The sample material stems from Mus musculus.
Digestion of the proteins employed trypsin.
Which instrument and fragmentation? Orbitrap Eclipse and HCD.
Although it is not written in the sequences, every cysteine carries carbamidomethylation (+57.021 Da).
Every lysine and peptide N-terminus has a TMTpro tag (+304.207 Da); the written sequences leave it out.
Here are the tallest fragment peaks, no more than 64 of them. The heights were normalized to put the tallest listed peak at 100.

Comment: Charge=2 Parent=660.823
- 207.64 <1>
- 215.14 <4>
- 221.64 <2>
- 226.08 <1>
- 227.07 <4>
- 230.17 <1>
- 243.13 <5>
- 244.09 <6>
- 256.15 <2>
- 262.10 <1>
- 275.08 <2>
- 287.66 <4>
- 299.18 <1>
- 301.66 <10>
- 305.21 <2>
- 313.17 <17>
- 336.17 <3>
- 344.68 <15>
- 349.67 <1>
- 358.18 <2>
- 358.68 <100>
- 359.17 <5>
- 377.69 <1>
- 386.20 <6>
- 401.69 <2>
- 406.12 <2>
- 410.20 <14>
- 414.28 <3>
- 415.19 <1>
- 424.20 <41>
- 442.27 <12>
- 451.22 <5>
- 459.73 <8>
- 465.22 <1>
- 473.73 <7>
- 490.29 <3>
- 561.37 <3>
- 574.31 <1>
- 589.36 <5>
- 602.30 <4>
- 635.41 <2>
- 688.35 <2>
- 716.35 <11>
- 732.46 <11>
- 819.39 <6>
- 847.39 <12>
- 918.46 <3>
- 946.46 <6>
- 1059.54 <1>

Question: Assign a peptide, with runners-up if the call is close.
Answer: {"HCNMVLEN": "near certain"}

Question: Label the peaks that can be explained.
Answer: 244.09 = y2-18 | 262.10 = y2 | 305.21 = whole tag | 406.12 = internal CNM | 414.28 = a1 | 415.19 = b4-18(2+) | 424.20 = b4(2+) | 442.27 = b1 | 465.22 = b5-17(2+) | 473.73 = b5(2+) | 574.31 = a2 | 602.30 = b2 | 688.35 = a3 | 716.35 = b3 | 819.39 = a4 | 847.39 = b4 | 918.46 = a5 | 946.46 = b5 | 1059.54 = b6

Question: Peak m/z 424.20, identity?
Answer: The m/z 424.20 peak is b4(2+), meaning the first 4 residues (HCNM), charge 2+.

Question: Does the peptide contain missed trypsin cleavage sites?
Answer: It has none.

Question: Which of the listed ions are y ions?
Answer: y2.